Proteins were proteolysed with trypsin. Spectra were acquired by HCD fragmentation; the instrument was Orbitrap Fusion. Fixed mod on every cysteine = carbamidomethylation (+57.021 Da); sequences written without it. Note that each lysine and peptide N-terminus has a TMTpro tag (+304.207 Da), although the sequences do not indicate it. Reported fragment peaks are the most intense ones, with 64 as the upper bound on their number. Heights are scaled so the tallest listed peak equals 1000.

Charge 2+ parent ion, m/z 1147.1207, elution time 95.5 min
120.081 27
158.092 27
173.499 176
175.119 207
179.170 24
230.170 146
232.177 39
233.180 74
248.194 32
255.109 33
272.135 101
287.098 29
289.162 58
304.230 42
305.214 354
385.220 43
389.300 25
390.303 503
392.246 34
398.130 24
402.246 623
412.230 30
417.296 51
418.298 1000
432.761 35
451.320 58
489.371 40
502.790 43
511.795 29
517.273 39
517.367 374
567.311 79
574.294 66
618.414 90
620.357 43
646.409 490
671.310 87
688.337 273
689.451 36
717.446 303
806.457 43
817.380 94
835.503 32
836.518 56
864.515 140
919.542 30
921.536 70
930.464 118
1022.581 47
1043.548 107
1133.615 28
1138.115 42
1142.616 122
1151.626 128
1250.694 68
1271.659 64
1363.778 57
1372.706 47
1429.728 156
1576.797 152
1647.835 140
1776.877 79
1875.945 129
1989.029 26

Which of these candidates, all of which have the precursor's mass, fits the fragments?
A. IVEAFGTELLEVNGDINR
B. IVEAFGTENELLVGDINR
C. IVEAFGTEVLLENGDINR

Option C. Ion matches (b and y): 22 for A, 21 for B and 27 for C.

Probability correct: 99%
Identified fragments:
175.119,y1
289.162,y2
402.246,y3
517.273,y4
574.294,y5
688.337,y6
817.380,y7
930.464,y8
1043.548,y9
1142.616,y10
1271.659,y11
1372.706,y12
1429.728,y13
1576.797,y14
1647.835,y15
1776.877,y16
1875.945,y17
418.298,b1
517.367,b2
646.409,b3
717.446,b4
864.515,b5
921.536,b6
1022.581,b7
1151.626,b8
1250.694,b9
1363.778,b10
158.092,y1-17
272.135,y2-17
385.220,y3-17
671.310,y6-17
1133.615,b8-18
390.303,a1
489.371,a2
618.414,a3
689.451,a4
836.518,a5
1138.115,prec-18^2+
287.098,internal NGD
120.081,imm(F)
305.214,intact tag